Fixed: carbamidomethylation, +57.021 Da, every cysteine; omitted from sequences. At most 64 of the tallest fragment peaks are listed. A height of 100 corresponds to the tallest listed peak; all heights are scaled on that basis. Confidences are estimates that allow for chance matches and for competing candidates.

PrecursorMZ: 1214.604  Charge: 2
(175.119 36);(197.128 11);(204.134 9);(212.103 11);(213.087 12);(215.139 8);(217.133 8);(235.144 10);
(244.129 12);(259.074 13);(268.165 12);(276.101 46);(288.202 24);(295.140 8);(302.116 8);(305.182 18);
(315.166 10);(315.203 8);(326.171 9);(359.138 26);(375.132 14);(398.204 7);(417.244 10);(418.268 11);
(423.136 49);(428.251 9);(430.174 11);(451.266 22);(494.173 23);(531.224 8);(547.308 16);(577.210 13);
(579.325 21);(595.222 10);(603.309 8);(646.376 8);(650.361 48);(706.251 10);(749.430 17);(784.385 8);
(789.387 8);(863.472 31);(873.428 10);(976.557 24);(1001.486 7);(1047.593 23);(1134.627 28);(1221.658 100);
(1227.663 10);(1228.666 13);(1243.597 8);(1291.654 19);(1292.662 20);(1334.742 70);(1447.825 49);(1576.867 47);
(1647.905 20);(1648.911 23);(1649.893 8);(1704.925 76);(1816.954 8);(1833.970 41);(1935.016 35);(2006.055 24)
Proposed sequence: M[+15.9949]QM[+15.9949]ATEGAELLSSALNVAQYLR, probability 99%
Share of listed intensity explained: 75% | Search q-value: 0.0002 | Protein: Arginine decarboxylase (COPRO5265_0657, B5Y8A8) | Position in protein: 274-295 | Species: Coprothermobacter proteolyticus
Assigned peaks: y11 = 1221.658 | y16 = 1704.925 | y12 = 1334.742 | y13 = 1447.825 | b3 = 423.136 | y5 = 650.361 | y14 = 1576.867 | b2 = 276.101 | y17 = 1833.970 | y1 = 175.119 | y18 = 1935.016 | y7 = 863.472 | y10 = 1134.627 | b3-64 = 359.138 | y2 = 288.202 | y19 = 2006.055 | y8 = 976.557 | y9 = 1047.593 | y15+i = 1648.911 | b4 = 494.173 | y3 = 451.266 | y4 = 579.325 | y15 = 1647.905 | y6 = 749.430 | b2-17 = 259.074 | b5-18 = 577.210 | b2-64 = 212.103 | b4-64 = 430.174 | b5 = 595.222 | b6-18 = 706.251 | y17-17 = 1816.954 | b5-64 = 531.224

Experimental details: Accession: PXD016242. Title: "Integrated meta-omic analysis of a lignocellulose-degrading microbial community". Cells separated from substrate by centrifugation, bead-beating lysis, SDS-PAGE with each lane cut into 16 slices, in-gel trypsin digestion, C18 desalting; nanoLC-MS/MS on Q Exactive, 90 min gradient, data-dependent top-10, label-free quantification. The sample: organism: SEM1b microbial consortium (Ruminiclostridium thermocellum, Coprothermobacter proteolyticus, Methanothermobacter thermautotrophicus and others); material: cells from culture; medium: spruce cellulose medium; time: 23 h. The enzyme used for digestion was trypsin. MS/MS on Q Exactive, fragmentation by HCD.